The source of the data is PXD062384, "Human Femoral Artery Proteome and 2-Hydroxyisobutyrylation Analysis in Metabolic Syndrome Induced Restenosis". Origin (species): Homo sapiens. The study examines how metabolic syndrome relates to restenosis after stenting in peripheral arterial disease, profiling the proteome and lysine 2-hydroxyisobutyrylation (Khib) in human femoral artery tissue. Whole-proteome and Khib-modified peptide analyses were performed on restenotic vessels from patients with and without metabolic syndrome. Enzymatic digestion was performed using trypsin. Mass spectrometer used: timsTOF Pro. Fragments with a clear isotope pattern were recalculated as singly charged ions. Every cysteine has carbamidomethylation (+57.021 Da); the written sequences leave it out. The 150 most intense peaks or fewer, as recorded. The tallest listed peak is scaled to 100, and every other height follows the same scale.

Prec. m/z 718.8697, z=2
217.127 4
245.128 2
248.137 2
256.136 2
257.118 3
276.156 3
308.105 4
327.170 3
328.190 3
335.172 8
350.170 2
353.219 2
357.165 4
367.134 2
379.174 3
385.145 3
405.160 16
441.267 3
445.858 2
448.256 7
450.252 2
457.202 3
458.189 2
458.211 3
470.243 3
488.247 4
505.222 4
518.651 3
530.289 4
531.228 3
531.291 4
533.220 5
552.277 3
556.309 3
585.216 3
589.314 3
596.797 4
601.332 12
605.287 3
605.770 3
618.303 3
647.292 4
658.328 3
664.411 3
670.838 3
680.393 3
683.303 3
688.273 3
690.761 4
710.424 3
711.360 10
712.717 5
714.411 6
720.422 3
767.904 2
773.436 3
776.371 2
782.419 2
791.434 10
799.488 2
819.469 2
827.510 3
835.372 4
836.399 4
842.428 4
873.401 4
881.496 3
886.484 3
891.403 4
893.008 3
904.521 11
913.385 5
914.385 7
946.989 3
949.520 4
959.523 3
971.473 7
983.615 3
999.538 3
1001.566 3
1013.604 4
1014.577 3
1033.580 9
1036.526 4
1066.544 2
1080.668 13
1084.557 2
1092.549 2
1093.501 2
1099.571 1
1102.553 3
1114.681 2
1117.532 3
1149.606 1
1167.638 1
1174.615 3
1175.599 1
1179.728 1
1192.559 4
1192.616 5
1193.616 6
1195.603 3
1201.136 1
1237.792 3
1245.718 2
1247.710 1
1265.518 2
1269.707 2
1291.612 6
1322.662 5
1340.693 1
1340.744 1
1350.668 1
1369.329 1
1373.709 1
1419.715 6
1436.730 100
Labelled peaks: y3 +MGK = 335.172, y4 +L = 448.256, y7 +EIT = 791.434, y8 +L = 904.521, y10 +CQ = 1192.616, y10(2+) = 596.797, b2 +PF = 245.128, b3 +C = 405.160, b4 +Q = 533.220, b9 = 1102.553, y5-18 = 531.291, y7-18 = 773.436, y9-18 = 1014.577, y10-18 = 1174.615, y10-17 = 1175.599, y11-17 = 1322.662, b8-18 = 971.473, b9-18 = 1084.557, a4 = 505.222, precursor = 1436.730, y10 isotope = 1193.616
Assignment: PFCQLEITLMGK
Assignment confidence: 98%
Molecular formula: C64H105N15O18S2
Cleavages seen: 6 of 11
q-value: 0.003
Residues whose order the peaks leave open: P1-F2, E6-T8, M10-K12